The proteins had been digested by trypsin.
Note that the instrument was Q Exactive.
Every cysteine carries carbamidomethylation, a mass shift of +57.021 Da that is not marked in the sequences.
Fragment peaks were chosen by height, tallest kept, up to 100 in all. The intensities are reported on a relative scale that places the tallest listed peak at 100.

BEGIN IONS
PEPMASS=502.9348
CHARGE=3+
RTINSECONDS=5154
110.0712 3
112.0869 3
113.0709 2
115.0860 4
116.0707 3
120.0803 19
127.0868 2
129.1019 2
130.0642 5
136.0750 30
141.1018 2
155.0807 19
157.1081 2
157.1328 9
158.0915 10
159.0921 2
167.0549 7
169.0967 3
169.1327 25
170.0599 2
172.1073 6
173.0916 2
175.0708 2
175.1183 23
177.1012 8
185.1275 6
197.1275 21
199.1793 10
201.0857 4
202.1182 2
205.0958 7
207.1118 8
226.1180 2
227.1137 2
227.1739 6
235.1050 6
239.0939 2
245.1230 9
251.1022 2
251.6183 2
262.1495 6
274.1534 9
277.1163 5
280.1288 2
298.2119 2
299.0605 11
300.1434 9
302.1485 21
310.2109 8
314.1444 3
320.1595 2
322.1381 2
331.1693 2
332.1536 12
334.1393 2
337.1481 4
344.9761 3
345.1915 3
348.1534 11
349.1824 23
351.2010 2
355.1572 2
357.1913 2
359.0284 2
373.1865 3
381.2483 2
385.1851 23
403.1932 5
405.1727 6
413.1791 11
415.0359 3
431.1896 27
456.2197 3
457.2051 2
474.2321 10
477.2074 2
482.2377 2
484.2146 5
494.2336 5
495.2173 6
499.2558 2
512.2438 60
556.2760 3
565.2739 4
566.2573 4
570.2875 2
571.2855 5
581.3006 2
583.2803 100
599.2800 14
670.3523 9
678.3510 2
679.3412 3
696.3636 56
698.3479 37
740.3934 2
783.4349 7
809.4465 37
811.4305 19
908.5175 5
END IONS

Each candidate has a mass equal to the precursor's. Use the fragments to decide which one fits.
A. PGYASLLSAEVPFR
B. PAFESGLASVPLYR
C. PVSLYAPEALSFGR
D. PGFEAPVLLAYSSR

PGFEAPVLLAYSSR, candidate D.

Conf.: 99%
Ion assignments:
m/z 112.0869: imm. R-17
m/z 120.0803: imm. F
m/z 127.0868: a2
m/z 136.0750: imm. Y
m/z 141.1018: int. AP-28
m/z 155.0807: b2
m/z 157.1081: y1-18
m/z 157.1328: int. LA-28
m/z 158.0915: y1-17
m/z 169.0967: int. AP
m/z 169.1327: int. PV-28
m/z 173.0916: int. EA-28
m/z 175.0708: int. SS
m/z 175.1183: y1
m/z 177.1012: int. GF-28
m/z 185.1275: int. LA
m/z 197.1275: int. PV
m/z 199.1793: int. LL-28
m/z 201.0857: int. EA
m/z 205.0958: int. GF
m/z 207.1118: int. AY-28
m/z 227.1739: int. LL
m/z 235.1050: int. AY
m/z 245.1230: y2-17
m/z 251.1022: int. YS
m/z 262.1495: y2
m/z 274.1534: a3
m/z 277.1163: int. FE
m/z 298.2119: int. LLA
m/z 302.1485: b3
m/z 310.2109: int. PVL
m/z 322.1381: int. AYS
m/z 331.1693: y3-18
m/z 332.1536: y3-17
m/z 334.1393: int. GFE
m/z 348.1534: int. FEA
m/z 349.1824: y3
m/z 381.2483: int. APVL
m/z 403.1932: a4
m/z 405.1727: int. GFEA
m/z 413.1791: b4-18
m/z 431.1896: b4
m/z 484.2146: b5-18
m/z 494.2336: y4-18
m/z 495.2173: y4-17
m/z 512.2438: y4
m/z 565.2739: y5-18
m/z 566.2573: y5-17
m/z 571.2855: a6
m/z 583.2803: y5
m/z 599.2800: b6
m/z 670.3523: a7
m/z 678.3510: y6-18
m/z 679.3412: y6-17
m/z 696.3636: y6
m/z 698.3479: b7
m/z 783.4349: a8
m/z 809.4465: y7
m/z 811.4305: b8
m/z 908.5175: y8